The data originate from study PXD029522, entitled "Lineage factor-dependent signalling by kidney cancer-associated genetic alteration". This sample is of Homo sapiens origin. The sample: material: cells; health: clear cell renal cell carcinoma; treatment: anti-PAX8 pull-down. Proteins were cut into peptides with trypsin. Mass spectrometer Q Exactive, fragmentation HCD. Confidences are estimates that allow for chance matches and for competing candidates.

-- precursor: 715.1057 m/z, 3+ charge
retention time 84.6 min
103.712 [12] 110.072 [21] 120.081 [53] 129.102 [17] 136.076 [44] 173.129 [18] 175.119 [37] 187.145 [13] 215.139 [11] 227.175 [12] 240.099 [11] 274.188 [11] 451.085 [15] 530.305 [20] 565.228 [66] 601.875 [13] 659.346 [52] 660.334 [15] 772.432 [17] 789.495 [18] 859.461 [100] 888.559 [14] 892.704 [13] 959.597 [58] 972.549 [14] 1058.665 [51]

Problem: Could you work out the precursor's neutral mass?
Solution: 2142.295 Da = 3 × (m/z − 1.00728).

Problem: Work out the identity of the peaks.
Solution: 175.12: y1; 274.19: y2; 530.31: y4; 659.35: y5; 772.43: y6; 859.46: y7; 972.55: y8; 227.18: b2; 789.50: b7; 888.56: b8; 959.60: b9; 1058.67: b10; 110.07: Imm-H

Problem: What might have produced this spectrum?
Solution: LLILHQAVAVILSLEQQVR - 0.99

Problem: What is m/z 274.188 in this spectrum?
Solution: The peak at m/z 274.188 is the ion y2, which here means the last 2 residues (VR), charge 1+.

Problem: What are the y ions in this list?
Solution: y1, y2, y4, y5, y6, y7 and y8.

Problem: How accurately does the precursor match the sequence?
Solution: The mass error is +3.0 ppm, as the calculated m/z is 715.1036.

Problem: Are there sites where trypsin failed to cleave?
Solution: Missed sites: 0.